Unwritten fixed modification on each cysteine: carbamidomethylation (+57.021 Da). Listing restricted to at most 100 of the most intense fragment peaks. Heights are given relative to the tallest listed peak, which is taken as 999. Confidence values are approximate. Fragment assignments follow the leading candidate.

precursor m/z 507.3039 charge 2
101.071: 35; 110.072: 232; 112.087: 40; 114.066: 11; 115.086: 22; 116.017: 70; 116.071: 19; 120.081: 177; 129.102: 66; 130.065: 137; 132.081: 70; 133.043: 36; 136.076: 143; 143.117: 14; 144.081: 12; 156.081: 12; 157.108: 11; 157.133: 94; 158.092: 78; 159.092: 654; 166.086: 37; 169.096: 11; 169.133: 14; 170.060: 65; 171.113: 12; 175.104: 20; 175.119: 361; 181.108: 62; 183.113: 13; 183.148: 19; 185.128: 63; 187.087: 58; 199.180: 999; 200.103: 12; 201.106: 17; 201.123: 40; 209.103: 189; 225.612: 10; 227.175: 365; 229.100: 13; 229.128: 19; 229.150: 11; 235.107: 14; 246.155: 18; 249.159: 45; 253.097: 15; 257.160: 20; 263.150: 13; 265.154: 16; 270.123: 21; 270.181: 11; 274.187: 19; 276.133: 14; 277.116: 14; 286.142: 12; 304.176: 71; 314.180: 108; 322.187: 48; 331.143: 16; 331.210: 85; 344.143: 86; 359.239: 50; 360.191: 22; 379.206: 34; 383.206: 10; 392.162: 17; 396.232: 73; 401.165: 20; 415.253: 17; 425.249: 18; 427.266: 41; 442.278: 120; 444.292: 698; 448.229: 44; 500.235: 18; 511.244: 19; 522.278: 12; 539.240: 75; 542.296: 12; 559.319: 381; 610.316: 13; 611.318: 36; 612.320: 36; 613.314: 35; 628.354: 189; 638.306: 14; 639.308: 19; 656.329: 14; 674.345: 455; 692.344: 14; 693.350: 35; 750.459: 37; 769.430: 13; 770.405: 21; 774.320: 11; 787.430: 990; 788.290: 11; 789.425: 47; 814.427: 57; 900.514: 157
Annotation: 112.087 [imm(R-NH3)]; 143.117 [internal LG-CO]; 157.108 [y1-H2O]; 158.092 [y1-NH3]; 171.113 [internal LG]; 175.119 [y1]; 199.180 [a2]; 227.175 [b2]; 257.160 [y2-NH3]; 270.181 [internal LGV]; 274.187 [y2]; 286.142 [internal DLG]; 314.180 [y3-NH3]; 331.210 [y3]; 344.143 [internal LDD]; 401.165 [internal DDLG]; 427.266 [y4-NH3]; 444.292 [y4]; 542.296 [y5-NH3]; 559.319 [y5]; 656.329 [y6-H2O]; 674.345 [y6]; 770.405 [y7-NH3]; 787.430 [y7]; 900.514 [y8]
Best candidate: LLLDDLGVR
Match probability: 99%
Precursor mass error: +1.5 ppm
Backbone bonds with an ion: 8 of 8
Organism: Neurospora crassa

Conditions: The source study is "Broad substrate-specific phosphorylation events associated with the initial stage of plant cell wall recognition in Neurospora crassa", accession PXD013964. In terms of species, the sample is from Neurospora crassa. Sample details: strain: FGSC 2489; genotype: wild type; medium: Vogel's salts, pre-grown on 2% sucrose; treatment: glucomannodextrins; dose: 2 mM; time: 2 minute. The digestion used trypsin. MS instrument: Q Exactive.